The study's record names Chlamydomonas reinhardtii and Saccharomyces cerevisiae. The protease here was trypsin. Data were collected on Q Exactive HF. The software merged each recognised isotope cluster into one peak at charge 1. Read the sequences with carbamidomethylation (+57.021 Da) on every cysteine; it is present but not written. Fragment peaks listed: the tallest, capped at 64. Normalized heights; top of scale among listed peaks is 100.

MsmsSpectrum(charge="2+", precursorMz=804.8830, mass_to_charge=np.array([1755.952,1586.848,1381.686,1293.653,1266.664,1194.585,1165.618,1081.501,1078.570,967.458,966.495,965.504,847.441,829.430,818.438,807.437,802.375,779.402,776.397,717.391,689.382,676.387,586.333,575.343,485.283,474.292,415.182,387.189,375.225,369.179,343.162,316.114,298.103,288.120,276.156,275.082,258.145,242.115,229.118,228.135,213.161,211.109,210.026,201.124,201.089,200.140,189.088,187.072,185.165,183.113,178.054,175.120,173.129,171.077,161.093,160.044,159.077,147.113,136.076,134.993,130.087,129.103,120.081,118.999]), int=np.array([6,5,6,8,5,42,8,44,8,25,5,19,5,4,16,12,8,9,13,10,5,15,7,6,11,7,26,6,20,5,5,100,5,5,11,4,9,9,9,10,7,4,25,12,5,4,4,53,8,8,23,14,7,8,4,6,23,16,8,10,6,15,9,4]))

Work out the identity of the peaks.
129.103 (y1-H2O); 130.087 (y1-NH3); 147.113 (y1); 159.077 (a2); 173.129 (internal-TV-CO); 183.113 (internal-TV-H2O); 185.165 (internal-VL-CO); 187.072 (b2); 200.140 (internal-LN-CO); 201.089 (internal-AE); 201.124 (internal-TV); 211.109 (internal-EV-H2O); 213.161 (internal-VL); 228.135 (internal-LN); 229.118 (internal-EV); 258.145 (y2-H2O); 275.082 (internal-NC); 276.156 (y2); 288.120 (a3); 298.103 (b3-H2O); 316.114 (b3); 375.225 (y3); 387.189 (a4); 415.182 (b4); 474.292 (y4); 575.343 (y5); 676.387 (y6); 967.458 (y8); 1081.501 (y9); 1194.585 (y10); 1293.653 (y11)

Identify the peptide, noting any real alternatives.
DAEVLNCMTTVVEK
ID confidence: 0.99

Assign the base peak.
The signal at m/z 316.114 corresponds to b3, namely the first 3 residues (DAE), charge 1+.

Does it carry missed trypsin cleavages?
Zero missed sites.

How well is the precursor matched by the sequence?
Theory gives m/z 804.8840; the error is then -1.3 ppm.